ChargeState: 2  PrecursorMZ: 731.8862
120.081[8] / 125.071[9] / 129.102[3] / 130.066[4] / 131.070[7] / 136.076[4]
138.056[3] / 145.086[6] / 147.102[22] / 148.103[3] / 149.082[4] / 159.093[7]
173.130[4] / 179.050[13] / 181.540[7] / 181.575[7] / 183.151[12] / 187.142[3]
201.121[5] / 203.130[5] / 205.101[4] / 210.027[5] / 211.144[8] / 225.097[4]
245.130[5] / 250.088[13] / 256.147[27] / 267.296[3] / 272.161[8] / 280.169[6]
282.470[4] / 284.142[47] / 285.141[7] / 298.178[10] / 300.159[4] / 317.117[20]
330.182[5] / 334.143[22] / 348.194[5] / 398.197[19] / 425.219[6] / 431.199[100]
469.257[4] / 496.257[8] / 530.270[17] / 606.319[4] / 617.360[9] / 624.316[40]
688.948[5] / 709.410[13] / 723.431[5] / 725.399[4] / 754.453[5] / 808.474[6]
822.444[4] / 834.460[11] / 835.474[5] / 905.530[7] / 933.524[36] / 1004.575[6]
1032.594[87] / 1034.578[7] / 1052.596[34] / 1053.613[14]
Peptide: HSSLAQPLVVPWE, very high, 99%
Elemental formula: C68H103N17O19 | Theoretical neutral mass: 1461.7616 Da | Mass error: -2.6 ppm | Intensity explained: 56% | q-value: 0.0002 | Protein match: Zinc-alpha-2-glycoprotein (AZGP1, P25311) | Neutral mass: 1461.758 Da
Peak assignments: 334.143 y2 | 431.199 y3 | 530.270 y4 | 425.219 b4 | 496.257 b5 | 624.316 b6 | 834.460 b8 | 933.524 b9 | 1032.594 b10 | 905.530 a9 | 183.151 PL-CO internal | 211.144 PL internal | 256.147 PW-CO internal | 272.161 SLA internal | 284.142 PW internal | 159.093 W immonium

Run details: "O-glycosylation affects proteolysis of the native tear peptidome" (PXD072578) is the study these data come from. The sample originates from Homo sapiens. Sample conditions: material: tear fluid; extract: endogenous peptides (10 kDa filtrate). Sample preparation did not include digestion with a protease. Fragment spectra were generated by HCD and measured on Orbitrap Eclipse.